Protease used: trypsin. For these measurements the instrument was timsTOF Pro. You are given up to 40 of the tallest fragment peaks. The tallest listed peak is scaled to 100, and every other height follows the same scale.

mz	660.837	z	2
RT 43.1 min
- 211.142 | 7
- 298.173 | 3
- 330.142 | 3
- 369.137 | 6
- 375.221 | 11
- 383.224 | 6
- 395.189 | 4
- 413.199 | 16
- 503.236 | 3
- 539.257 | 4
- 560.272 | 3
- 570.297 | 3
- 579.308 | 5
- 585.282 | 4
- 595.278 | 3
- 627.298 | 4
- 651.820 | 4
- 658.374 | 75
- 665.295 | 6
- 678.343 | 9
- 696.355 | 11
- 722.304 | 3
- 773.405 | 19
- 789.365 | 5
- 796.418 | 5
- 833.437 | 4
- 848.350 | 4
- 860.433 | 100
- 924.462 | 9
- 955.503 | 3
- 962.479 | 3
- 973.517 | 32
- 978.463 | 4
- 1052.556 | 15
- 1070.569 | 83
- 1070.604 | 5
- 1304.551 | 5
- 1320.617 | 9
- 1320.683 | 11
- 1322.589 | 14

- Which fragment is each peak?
  y(3) 375.221
y(6) 658.374
y(7) 773.405
y(8) 860.433
y(9) 973.517
y(10) 1070.569
y(11)++ 579.308
y(9)-H2O 955.503
y(10)-H2O 1052.556
y(11)-H2O++ 570.297
b(3)-H2O 330.142
PL internal 211.142
SPL internal 298.173
PLSD internal 413.199

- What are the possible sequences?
  #1 YSPLSDPSVVEK, almost certain

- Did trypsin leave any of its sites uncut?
  Count: 0.